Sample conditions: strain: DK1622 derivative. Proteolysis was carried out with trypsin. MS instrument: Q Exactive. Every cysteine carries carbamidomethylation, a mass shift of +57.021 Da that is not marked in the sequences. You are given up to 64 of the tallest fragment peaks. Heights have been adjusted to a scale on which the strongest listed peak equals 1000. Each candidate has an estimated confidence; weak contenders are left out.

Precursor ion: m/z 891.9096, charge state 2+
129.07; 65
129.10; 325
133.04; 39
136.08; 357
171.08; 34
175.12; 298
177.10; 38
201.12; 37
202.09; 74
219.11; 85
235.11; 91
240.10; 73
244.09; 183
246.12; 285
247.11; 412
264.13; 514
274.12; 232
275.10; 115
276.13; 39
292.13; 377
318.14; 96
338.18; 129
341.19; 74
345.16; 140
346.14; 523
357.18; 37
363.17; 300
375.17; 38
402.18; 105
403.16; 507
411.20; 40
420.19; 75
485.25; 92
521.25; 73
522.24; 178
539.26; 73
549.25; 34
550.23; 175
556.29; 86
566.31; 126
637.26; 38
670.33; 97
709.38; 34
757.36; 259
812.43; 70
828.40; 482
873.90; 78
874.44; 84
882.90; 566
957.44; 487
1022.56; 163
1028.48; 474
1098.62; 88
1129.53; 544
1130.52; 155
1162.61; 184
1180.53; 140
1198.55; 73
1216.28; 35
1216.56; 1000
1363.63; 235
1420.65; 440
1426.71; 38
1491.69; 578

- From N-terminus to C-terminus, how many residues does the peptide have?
  The peptide has 16 residues.

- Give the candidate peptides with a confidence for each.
  - QYAGFSTAEASNAFYR (99%)

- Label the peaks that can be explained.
  * 1216.56 = y(11)
* 1491.69 = y(14)
* 882.90 = p-H2O^2+
* 1129.53 = y(10)
* 346.14 = b(3)-NH3
* 264.13 = a(2)
* 403.16 = b(4)-NH3
* 957.44 = y(8)
* 828.40 = y(7)
* 1028.48 = y(9)
* 1420.65 = y(13)
* 292.13 = b(2)
* 136.08 = imm Y
* 363.17 = b(3)
* 175.12 = y(1)
* 757.36 = y(6)
* 1363.63 = y(12)
* 274.12 = b(2)-H2O
* 550.23 = b(5)-NH3
* 345.16 = b(3)-H2O
* 338.18 = y(2)
* 275.10 = b(2)-NH3
* 402.18 = b(4)-H2O
* 670.33 = y(5)
* 485.25 = y(3)
* 235.11 = YA internal
* 556.29 = y(4)
* 219.11 = AF internal
* 420.19 = b(4)
* 539.26 = y(4)-NH3
* 1198.55 = y(11)-H2O
* 129.07 = AG internal
* 276.13 = AGF internal
* 637.26 = b(6)-NH3
* 549.25 = b(5)-H2O

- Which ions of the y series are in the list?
  y1, y2, y3, y4, y5, y6, y7, y8, y9, y10, y11, y12, y13 and y14.

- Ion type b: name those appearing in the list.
  b2, b3 and b4.

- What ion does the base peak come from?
  The peak at m/z 1216.56 is the ion y(11), which here means the last 11 residues (STAEASNAFYR), charge 1+.